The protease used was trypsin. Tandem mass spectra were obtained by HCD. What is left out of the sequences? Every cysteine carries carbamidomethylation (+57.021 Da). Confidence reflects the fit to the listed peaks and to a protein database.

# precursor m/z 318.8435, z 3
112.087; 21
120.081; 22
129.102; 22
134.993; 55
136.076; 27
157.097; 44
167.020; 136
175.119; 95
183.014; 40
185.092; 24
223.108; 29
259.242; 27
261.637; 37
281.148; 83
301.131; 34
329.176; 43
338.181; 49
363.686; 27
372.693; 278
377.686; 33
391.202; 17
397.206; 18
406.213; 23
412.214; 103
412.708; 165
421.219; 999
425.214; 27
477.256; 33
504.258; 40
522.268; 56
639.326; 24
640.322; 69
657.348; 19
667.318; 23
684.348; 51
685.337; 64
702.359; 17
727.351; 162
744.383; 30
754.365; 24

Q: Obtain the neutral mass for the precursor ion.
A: A neutral mass of 953.509 Da follows from (m/z − 1.00728) × 3.

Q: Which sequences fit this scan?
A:
* IPSYRYR | 99%

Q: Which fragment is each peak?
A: 175.119 y1+ +R; 338.181 y2+ +Y; 657.348 y4+ +YR; 329.176 y4++; 744.383 y5+ +S; 372.693 y5++; 421.219 y6++ +P; 281.148 y6+++; 477.256 y3-NH3+; 640.322 y4-NH3+; 727.351 y5-NH3+; 363.686 y5-H2O++; 412.214 y6-H2O++; 412.708 y6-NH3++; 157.097 int(PS-CO); 185.092 int(PS); 504.258 int(PSYR); 667.318 int(PSYRY); 112.087 immonium R-NH3; 136.076 immonium Y